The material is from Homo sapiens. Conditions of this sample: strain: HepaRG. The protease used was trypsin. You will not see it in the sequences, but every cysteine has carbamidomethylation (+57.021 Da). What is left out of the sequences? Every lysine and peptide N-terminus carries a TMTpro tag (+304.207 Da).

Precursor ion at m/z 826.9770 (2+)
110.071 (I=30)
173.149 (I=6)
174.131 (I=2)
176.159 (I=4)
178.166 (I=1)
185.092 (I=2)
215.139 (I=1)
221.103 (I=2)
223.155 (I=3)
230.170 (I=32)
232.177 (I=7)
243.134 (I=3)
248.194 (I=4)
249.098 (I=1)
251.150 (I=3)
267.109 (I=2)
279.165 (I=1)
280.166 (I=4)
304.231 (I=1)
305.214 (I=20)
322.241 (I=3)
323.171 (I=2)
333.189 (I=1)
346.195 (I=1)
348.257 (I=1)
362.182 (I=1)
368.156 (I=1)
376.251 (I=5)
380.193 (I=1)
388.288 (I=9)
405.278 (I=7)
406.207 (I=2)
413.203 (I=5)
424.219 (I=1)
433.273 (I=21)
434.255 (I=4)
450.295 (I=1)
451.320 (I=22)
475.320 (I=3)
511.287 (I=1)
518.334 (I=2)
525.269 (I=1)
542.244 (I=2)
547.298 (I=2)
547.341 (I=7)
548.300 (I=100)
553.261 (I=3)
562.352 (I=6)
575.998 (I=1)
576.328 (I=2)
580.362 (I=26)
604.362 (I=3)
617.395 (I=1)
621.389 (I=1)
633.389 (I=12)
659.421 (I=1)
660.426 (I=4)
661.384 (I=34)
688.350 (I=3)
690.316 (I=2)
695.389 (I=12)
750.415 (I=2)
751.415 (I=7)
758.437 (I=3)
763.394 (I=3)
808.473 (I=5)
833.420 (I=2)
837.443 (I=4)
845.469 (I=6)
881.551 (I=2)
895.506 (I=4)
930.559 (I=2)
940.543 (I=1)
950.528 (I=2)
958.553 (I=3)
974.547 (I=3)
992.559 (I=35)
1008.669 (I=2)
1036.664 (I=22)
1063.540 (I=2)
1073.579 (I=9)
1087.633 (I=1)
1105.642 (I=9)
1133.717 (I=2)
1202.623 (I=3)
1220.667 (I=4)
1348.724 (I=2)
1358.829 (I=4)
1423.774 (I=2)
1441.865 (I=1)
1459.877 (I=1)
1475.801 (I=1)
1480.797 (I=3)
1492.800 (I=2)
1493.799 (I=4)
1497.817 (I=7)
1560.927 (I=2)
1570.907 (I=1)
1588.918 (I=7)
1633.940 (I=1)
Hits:
  QDLPSLDEK | fairly high, 90%
Modified residues: only the fixed ones | Chemical formula: C60[13C]14H123N13[15N]4O24 | Calculated monoisotopic mass: 1651.9278 Da | Error: +7.0 ppm | Share of listed intensity explained: 57% | Bond coverage: 8 of 8 | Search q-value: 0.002 | Protein's organism: Homo sapiens | Precursor neutral mass: 1651.939 Da
Explained peaks: {"185.092": "internal PS", "305.214": "tag ion", "405.278": "a1+", "413.203": "internal DLPS", "433.273": "b1+", "451.320": "y1+", "542.244": "internal PSLDE", "548.300": "b2+", "562.352": "y2-H2O+", "580.362": "y2+", "633.389": "a3+", "661.384": "b3+", "695.389": "y3+", "758.437": "b4+", "808.473": "y4+", "845.469": "b5+", "895.506": "y5+", "930.559": "a6+", "940.543": "b6-H2O+", "958.553": "b6+", "974.547": "y6-H2O+", "992.559": "y6+", "1073.579": "b7+", "1087.633": "y7-H2O+", "1105.642": "y7+", "1202.623": "b8+", "1220.667": "y8+"}